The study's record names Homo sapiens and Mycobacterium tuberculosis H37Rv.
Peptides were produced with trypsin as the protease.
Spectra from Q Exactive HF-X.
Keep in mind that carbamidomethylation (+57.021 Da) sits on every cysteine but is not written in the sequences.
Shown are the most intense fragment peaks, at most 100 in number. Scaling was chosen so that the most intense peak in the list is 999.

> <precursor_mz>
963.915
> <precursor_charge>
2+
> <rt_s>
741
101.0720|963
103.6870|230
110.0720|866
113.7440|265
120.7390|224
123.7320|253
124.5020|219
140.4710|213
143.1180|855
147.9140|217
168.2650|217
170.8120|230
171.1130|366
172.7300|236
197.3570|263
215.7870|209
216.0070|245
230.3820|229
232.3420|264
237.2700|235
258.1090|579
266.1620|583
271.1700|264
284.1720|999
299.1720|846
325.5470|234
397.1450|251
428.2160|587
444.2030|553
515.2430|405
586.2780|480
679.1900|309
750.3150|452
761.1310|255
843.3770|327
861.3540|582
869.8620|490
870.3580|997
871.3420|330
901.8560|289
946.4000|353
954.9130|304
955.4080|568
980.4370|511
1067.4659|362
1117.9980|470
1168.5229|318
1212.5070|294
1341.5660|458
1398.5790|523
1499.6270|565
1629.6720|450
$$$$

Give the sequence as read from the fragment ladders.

Precursor (2+) at m/z 963.915: neutral mass 1925.815 Da.

The y ladder begins at 19.018 (water plus a proton) and is read from the C-terminus:
y2 284.1720: +265.1542 = maybe H + K; order not shown
y3 444.2030: +160.0310 = C(+57.02)
y4 515.2430: +71.0400 = A
y5 586.2780: +71.0350 = A
y7 843.3770: +257.0990 = maybe A + W, or C(+57.02) + P, or E + Q; order not shown
y8 980.4370: +137.0600 = H
y9 1067.4659: +87.0289 = S
y10 1168.5229: +101.0570 = T
y12 1398.5790: +230.0561 = possibly D + D
y13 1499.6270: +101.0480 = T
Spacing between the final y ion and MH+: 427.20 = residues left unassigned

From the N-terminus, the b series, with one proton (1.007) as its origin:
b2 171.1130: +170.1057 = maybe A + V, or G + L/I; order not shown
b3 299.1720: +128.0590 = Q
b4 428.2160: +129.0440 = E
b? 1212.5070: +784.2910 = residues left unassigned
b? 1341.5660: +129.0590 = E

From b 1212.5070, y 843.3770 and the neutral mass: 128.05 = Q

That gives <gap 170.1057>QET<gap 230.0561>TSHQEAAC<gap 265.1542>; these steps do not settle the rest.

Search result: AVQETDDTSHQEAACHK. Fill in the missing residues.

170.1057: AV, 170.106 by calculation
230.0561: DD, 230.054 by calculation
265.1542: HK, 265.154 by calculation
The whole peptide comes to 1925.817 Da, against 1925.815 measured.

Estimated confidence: 0.99
Peak identities: {"101.07": "imm(Q)", "110.07": "imm(H)", "143.12": "a2", "171.11": "b2", "258.11": "internal-QE", "266.16": "y2-H2O", "284.17": "y2", "299.17": "b3", "428.22": "b4", "444.20": "y3", "515.24": "y4", "586.28": "y5", "750.32": "y13^2", "843.38": "y7", "869.86": "y15-H2O^2", "870.36": "y15-NH3^2", "954.91": "precursor-H2O^2", "955.41": "precursor-NH3^2", "980.44": "y8", "1067.47": "y9", "1168.52": "y10", "1212.51": "b11", "1341.57": "b12", "1398.58": "y12", "1499.63": "y13"}